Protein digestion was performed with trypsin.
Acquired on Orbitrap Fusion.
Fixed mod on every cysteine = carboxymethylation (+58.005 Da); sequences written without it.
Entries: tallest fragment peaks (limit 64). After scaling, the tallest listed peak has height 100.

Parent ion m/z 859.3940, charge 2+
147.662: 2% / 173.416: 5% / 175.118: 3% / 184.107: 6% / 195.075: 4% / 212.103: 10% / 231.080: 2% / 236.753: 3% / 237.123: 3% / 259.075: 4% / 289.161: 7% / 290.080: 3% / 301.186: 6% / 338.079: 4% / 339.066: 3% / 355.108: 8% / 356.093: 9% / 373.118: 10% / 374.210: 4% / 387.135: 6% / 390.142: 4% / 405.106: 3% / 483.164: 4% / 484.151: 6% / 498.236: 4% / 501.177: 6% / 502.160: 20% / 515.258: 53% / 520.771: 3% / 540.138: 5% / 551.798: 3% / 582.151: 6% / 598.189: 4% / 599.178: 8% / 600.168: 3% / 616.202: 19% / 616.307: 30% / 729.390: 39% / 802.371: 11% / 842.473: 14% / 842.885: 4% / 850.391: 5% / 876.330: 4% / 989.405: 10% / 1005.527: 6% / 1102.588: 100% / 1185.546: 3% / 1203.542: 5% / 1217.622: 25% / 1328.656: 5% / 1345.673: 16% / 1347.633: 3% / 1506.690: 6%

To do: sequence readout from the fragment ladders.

The precursor is at m/z 859.3940, its charge is 2+, and its neutral mass is 1716.773 Da.

We read the y series from the C-terminus, starting from water plus a proton (19.018):
y1 175.118: +156.100 = R
y2 289.161: +114.043 = N
y4 515.258: +226.097 = a gap, perhaps E + P
y5 616.307: +101.049 = T
y6 729.390: +113.083 = L/I
y7 842.473: +113.083 = L/I
y8 1005.527: +163.054 = Y
y9 1102.588: +97.061 = P
y10 1217.622: +115.034 = D
y11 1345.673: +128.051 = Q
y12 1506.690: +161.017 = C(+58.01)
Going from the last y ion to the whole peptide (MH+): 211.09 = a gap, perhaps N + P

b ions: N-terminus first, starting mass one proton (1.007):
b2 212.103: +211.096 = a gap, perhaps N + P
b3 373.118: +161.015 = C(+58.01)
b4 501.177: +128.059 = Q
b5 616.202: +115.025 = D
b7 876.330: +260.128 = a gap, perhaps L/I + M(+15.99), or P + Y
b8 989.405: +113.075 = L/I
b10 1203.542: +214.137 = a gap, perhaps L/I + T

These steps get as far as [gap 211.096]CQDPYLLT[gap 226.097]NR, leaving the gaps open. Any L could be I.

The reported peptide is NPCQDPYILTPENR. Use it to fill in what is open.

NP accounts for the 211.096 gap (calc. 211.096).
PE accounts for the 226.097 gap (calc. 226.095).
Its calculated mass is 1716.778 Da, and the precursor gives 1716.773.

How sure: 99%
Identified fragments: y1 at 175.118; y2 at 289.161; y4 at 515.258; y5 at 616.307; y6 at 729.390; y7 at 842.473; y8 at 1005.527; y9 at 1102.588; y9^2 at 551.798; y10 at 1217.622; y11 at 1345.673; y12 at 1506.690; y13^2 at 802.371; b2 at 212.103; b3 at 373.118; b4 at 501.177; b5 at 616.202; b7 at 876.330; b8 at 989.405; b10 at 1203.542; y4-NH3 at 498.236; y11-NH3 at 1328.656; b2-NH3 at 195.075; b3-H2O at 355.108; b3-NH3 at 356.093; b4-H2O at 483.164; b4-NH3 at 484.151; b5-H2O at 598.189; b5-NH3 at 599.178; a2 at 184.107; p-H2O^2 at 850.391; internal PC-CO at 231.080; internal PC at 259.075; internal CQ at 290.080; internal PYI at 374.210; internal PCQ at 387.135; internal CQD at 405.106; internal PCQD at 502.160